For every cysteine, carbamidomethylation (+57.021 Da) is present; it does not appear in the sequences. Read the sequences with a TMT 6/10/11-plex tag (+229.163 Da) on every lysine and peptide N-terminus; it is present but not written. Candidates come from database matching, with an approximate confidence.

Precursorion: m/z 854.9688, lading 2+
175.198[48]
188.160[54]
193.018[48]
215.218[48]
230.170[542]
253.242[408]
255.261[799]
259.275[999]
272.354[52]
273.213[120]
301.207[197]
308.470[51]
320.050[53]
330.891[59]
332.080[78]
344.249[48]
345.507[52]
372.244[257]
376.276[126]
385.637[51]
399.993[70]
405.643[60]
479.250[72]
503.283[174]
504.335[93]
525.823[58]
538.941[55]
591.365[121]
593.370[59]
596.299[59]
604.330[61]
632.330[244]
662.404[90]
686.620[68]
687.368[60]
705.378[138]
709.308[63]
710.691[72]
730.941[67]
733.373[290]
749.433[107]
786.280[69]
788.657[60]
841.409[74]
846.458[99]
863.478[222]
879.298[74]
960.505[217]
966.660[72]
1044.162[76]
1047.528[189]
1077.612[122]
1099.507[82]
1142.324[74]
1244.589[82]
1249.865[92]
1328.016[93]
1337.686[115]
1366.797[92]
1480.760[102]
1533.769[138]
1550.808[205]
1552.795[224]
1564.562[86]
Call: AAMETINSASQK [50%]; else AAMETLNSASQK [50%]
I/L variants: identical fragment masses.
Precursor neutral mass: 1707.923 Da
Labelled peaks (top candidate): cleaved tag at 230.17; a1 at 273.21; b1 at 301.21; a2 at 344.25; b2 at 372.24; y1 at 376.28; b3 at 503.28; y2 at 504.34; y3 at 591.37; a4 at 604.33; b4 at 632.33; y4 at 662.40; a5 at 705.38; b5 at 733.37; y5 at 749.43; b6 at 846.46; y6 at 863.48; b7 at 960.51; b8 at 1047.53; y8 at 1077.61; y10 at 1337.69

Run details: organism=Mytilus galloprovincialis. The sample: run type: fraction series; material: gills; mixed conditions: control, solvent control (acetone) and TDCPP 10 µg/L at 7 and 28 days; extract: high pH reversed-phase peptide fraction; fraction: fraction 5. Proteolysis: trypsin. The measurements were made on LTQ Orbitrap Elite.